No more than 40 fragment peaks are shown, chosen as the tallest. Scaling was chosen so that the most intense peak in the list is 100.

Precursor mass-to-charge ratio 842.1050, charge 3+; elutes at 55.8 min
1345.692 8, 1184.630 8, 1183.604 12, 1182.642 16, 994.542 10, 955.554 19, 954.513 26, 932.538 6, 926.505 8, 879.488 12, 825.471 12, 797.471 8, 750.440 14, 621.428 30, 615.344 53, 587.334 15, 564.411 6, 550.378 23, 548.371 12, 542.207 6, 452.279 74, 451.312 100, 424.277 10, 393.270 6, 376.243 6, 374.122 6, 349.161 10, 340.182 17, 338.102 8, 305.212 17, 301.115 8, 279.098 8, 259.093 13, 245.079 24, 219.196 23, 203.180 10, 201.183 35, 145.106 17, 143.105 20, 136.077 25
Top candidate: [iTRAQ8plex]-FYPLEIDYGQDEEAVK[iTRAQ8plex] - 99%
PTMs: an iTRAQ 8-plex tag on the N-terminus and an iTRAQ 8-plex tag on K16; Theoretical neutral mass: 2523.2994 Da; Mass error: -2.5 ppm; Bonds covered: 11 of 15; Taxon: Homo sapiens; Observed mass: 2523.293 Da; Order taken from the database: P3-L4, I6-D7, G9-Q10
Assigned peaks:
* 451.312 = y1+
* 550.378 = y2+
* 621.428 = y3+
* 879.488 = y5+
* 994.542 = y6+
* 452.279 = b1+
* 615.344 = b2+
* 825.471 = b4+
* 954.513 = b5+
* 1182.642 = b7+
* 1345.692 = b8+
* 424.277 = a1+
* 259.093 = internal-EE
* 279.098 = internal-DY
* 301.115 = internal-GQD
* 136.077 = immonium Y
* 305.212 = cleaved tag

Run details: Organism of origin: Homo sapiens. Sample conditions: strain: Calu-3; material: cells. The digesting enzyme was trypsin. These spectra were measured on TripleTOF 5600.